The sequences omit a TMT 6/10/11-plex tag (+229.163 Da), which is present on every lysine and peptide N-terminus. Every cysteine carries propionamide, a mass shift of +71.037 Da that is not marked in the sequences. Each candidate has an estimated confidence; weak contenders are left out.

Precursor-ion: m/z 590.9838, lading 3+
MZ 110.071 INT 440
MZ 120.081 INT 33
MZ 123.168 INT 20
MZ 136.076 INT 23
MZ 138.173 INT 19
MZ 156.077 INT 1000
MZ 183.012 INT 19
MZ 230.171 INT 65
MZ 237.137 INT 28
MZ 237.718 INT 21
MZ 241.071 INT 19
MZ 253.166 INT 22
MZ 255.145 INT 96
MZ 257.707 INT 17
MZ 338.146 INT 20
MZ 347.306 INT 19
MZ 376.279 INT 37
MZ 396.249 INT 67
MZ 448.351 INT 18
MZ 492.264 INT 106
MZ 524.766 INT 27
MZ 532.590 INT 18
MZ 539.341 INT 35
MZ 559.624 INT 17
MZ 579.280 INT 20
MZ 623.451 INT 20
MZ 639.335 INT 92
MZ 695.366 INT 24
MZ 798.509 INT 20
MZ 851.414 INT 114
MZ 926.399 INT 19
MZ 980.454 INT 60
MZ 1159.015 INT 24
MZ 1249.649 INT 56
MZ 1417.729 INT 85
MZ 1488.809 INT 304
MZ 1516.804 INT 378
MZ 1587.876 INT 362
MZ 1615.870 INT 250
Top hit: FDFPDELRPAVVH, probability 0.99
Mods: only the fixed ones
Matched intensity: 88%
Protein match: Myelin-associated glycoprotein (Mag, P20917)
Protein positions: 44-56
Protein's organism: Mus musculus
Neutral mass: 1769.930 Da
Peak assignments:
MZ 110.071 INT 440 "immonium H"
MZ 120.081 INT 33 "immonium F"
MZ 123.168 INT 20 "?"
MZ 136.076 INT 23 "?"
MZ 138.173 INT 19 "?"
MZ 156.077 INT 1000 "y1"
MZ 183.012 INT 19 "?"
MZ 230.171 INT 65 "cleaved tag"
MZ 237.137 INT 28 "y2-H2O"
MZ 237.718 INT 21 "?"
MZ 241.071 INT 19 "?"
MZ 253.166 INT 22 "?"
MZ 255.145 INT 96 "y2"
MZ 257.707 INT 17 "?"
MZ 338.146 INT 20 "?"
MZ 347.306 INT 19 "?"
MZ 376.279 INT 37 "?"
MZ 396.249 INT 67 "y7++"
MZ 448.351 INT 18 "?"
MZ 492.264 INT 106 "b2"
MZ 524.766 INT 27 "?"
MZ 532.590 INT 18 "?"
MZ 539.341 INT 35 "?"
MZ 559.624 INT 17 "?"
MZ 579.280 INT 20 "?"
MZ 623.451 INT 20 "?"
MZ 639.335 INT 92 "b3"
MZ 695.366 INT 24 "?"
MZ 798.509 INT 20 "?"
MZ 851.414 INT 114 "b5"
MZ 926.399 INT 19 "?"
MZ 980.454 INT 60 "b6"
MZ 1159.015 INT 24 "?"
MZ 1249.649 INT 56 "b8"
MZ 1417.729 INT 85 "b10"
MZ 1488.809 INT 304 "a11"
MZ 1516.804 INT 378 "b11"
MZ 1587.876 INT 362 "a12"
MZ 1615.870 INT 250 "b12"

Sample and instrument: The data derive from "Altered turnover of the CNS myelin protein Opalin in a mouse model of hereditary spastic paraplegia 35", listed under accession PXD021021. The sample derives from Mus musculus. Experimental condition: material: brain myelin; mixed conditions: wild type and FA2H knockout at 6, 13 and 17 months. Proteolysis: trypsin. Spectrometer: LTQ Orbitrap Velos. The peak lists were processed by MaxQuant, which moves fragments of known charge to their 1+ m/z.